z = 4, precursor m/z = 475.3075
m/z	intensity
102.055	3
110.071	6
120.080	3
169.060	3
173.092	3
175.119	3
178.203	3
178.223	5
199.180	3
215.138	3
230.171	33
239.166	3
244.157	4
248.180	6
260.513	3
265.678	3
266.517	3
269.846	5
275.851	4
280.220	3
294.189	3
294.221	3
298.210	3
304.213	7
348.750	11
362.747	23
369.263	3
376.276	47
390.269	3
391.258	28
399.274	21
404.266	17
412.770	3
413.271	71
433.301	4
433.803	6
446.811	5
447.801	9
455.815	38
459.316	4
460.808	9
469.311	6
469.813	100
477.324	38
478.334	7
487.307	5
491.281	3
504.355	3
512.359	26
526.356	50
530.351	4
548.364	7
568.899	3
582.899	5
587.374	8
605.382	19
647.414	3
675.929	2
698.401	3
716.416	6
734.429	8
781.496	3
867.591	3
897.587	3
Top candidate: [TMT6plex]-K[TMT6plex]HTLIIEGATK[TMT6plex]
Assignment confidence: 99%
Also possible: none close
Mods: a TMT 6/10/11-plex tag on the N-terminus, a TMT 6/10/11-plex tag on K1 and a TMT 6/10/11-plex tag on K11; Monoisotopic mass: 1897.1969 Da; Precursor error: +2.1 ppm; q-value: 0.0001; Measured neutral mass: 1897.201 Da; Residues whose order the peaks leave open: none
Labelled peaks: 376.28 = y1, 477.32 = y2, 239.17 = y2(2+), 548.36 = y3, 605.38 = y4, 734.43 = y5, 294.22 = b1(2+), 362.75 = b2(2+), 413.27 = b3(2+), 275.85 = b3(3+), 469.81 = b4(2+), 526.36 = b5(2+), 582.90 = b6(2+), 647.41 = b7(2+), 675.93 = b8(2+), 459.32 = y2-H2O, 530.35 = y3-H2O, 265.68 = y3-H2O(2+), 587.37 = y4-H2O, 294.19 = y4-H2O(2+), 716.42 = y5-H2O, 404.27 = b3-H2O(2+), 460.81 = b4-H2O(2+), 173.09 = int. AT, 215.14 = int. TL, 102.06 = immonium E, 110.07 = immonium H, 230.17 = whole tag

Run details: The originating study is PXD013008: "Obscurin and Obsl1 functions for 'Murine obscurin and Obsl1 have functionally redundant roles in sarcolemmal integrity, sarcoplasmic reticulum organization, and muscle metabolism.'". The sample was prepared from Mus musculus. Experimental condition: run type: fraction series; material: soleus muscle. Protein digestion was performed with trypsin. Instrument: LTQ Orbitrap Elite; fragmentation: HCD.